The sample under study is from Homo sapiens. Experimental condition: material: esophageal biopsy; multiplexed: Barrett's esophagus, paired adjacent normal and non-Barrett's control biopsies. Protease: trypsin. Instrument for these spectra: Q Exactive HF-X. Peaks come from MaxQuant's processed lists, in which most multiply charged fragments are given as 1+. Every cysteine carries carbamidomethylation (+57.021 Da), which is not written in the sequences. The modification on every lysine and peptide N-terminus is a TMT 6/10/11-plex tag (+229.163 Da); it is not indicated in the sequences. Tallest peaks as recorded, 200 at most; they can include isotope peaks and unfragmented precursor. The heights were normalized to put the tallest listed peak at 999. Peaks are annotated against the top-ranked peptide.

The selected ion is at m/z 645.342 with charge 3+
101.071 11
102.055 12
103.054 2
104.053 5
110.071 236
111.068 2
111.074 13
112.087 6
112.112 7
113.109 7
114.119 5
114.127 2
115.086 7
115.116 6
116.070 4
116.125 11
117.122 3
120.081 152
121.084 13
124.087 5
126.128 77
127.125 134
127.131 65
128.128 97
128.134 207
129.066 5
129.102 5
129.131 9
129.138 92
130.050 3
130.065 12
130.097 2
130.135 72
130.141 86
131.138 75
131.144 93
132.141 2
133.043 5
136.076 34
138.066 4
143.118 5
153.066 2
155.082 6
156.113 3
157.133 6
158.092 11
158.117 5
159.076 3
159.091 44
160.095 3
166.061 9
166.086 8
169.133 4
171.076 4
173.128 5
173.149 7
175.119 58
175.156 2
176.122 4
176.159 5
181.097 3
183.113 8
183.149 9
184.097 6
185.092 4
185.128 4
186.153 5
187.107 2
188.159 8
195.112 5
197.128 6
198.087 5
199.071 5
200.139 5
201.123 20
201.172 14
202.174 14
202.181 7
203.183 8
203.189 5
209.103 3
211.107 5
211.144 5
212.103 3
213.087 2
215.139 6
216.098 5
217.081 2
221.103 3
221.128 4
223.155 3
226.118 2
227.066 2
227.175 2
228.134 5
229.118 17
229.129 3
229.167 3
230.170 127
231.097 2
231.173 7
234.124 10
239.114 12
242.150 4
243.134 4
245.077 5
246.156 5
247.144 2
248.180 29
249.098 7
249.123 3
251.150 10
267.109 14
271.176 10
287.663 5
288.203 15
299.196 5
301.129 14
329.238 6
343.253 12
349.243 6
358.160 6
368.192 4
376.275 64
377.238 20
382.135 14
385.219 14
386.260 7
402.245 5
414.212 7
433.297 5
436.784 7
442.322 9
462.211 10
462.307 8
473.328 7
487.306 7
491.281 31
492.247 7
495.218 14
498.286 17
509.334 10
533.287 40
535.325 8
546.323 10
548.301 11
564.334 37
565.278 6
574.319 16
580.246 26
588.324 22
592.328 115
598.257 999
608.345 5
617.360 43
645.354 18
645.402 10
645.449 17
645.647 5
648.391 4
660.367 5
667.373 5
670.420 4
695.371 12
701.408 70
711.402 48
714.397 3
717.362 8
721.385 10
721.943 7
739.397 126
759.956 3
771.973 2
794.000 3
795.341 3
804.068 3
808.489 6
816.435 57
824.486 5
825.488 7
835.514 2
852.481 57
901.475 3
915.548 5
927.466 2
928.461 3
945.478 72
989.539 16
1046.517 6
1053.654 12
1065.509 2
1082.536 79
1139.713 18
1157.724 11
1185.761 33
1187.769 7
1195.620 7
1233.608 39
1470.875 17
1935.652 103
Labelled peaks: Imm-H 110.07, tag reporter 128.13, Imm-F 120.08, tag reporter 127.13, cleaved tag 230.17, b4 739.40, b3 592.33, tag reporter 128.13, tag reporter 131.14, tag reporter 129.14, tag reporter 130.14, y8 1082.54, tag reporter 126.13, tag reporter 131.14, tag reporter 130.14, y7 945.48, y5 701.41, tag reporter 127.13, y1 175.12, y6 816.44, b5 852.48, a4 711.40, Imm-W 159.09, b8 1233.61, a3 564.33, b2 491.28, y4 588.32, b1 377.24, internal DI-CO 201.12, internal DI 229.12, b6 989.54, b3-H2O 574.32, y2 288.20, internal WN 301.13, internal HED 382.14, y3-NH3 385.22, internal IHED 495.22, internal HE 267.11, Imm-H iso1 111.07, Imm-F iso1 121.08, Imm-E 102.06, internal HE-CO 239.11, y1-NH3 158.09, internal IH 251.15, b4-H2O 721.39, y2-NH3 271.18, tag reporter 129.13, y9 1195.62, internal IWN 414.21, cleaved tag iso1 231.17, internal HE-H2O 249.10, internal EDI 358.16, a1 349.24, Imm-R-NH3 112.09, y3 402.25, internal ED 245.08, a5 824.49, internal NT-H2O 198.09, internal NT 216.10, internal NI 228.13, internal NI-CO 200.14, internal TF-CO 221.13, y1 iso1 176.12, internal IH-CO 223.16, internal TF 249.12, Imm-W iso1 160.10, internal ED-H2O 227.07, y7-H2O 927.47, tag reporter iso1 132.14, internal ED-CO 217.08, y8-NH3 1065.51
Suggested sequence: FNTFIHEDIWNIR, 0.99
Monoisotopic mass: 1933.0049 Da
Matched intensity: 57%
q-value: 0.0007
Protein match: Ribonuclease 4 (RNASE4, P34096)
Location: 70-82
Precursor neutral mass: 1933.004 Da
Order taken from the database: none